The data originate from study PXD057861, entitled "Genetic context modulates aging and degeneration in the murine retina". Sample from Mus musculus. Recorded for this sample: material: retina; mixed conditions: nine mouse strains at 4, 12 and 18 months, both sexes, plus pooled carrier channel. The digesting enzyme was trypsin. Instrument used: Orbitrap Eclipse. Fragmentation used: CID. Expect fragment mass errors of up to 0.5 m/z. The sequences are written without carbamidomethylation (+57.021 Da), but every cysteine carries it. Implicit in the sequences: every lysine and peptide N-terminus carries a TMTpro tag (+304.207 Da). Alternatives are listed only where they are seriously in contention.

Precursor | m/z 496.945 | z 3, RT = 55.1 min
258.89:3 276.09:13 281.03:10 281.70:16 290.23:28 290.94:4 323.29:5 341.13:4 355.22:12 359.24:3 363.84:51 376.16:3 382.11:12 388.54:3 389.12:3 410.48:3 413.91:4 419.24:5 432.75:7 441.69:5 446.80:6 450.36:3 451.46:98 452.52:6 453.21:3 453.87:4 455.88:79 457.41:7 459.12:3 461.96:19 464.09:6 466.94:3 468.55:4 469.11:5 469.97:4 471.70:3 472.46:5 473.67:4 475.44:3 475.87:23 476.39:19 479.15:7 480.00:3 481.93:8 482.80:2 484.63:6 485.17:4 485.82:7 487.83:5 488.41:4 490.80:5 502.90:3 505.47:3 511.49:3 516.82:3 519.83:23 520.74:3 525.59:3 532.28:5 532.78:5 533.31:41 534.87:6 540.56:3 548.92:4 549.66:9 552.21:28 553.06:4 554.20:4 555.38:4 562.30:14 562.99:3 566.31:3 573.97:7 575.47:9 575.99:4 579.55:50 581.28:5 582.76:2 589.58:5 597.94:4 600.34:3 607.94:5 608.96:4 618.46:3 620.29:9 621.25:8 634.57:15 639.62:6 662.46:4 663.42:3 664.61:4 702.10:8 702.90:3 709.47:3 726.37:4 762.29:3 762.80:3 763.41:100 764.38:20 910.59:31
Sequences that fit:
1. AEEEFQK, probability 0.95
Formula: C54[13C]14H107N11[15N]4O21
Intensity explained: 49%
Backbone bonds with an ion: 5 of 6
Observed mass: 1487.813 Da
What each peak is:
  290.23 y2 2+
  363.84 y3 2+
  382.11 b4 2+
  451.46 y1
  452.52 y1 isotope
  455.88 b5 2+
  505.47 b2
  519.83 b6 2+
  579.55 y2
  634.57 b3
  763.41 b4
  764.38 b4 isotope
  910.59 b5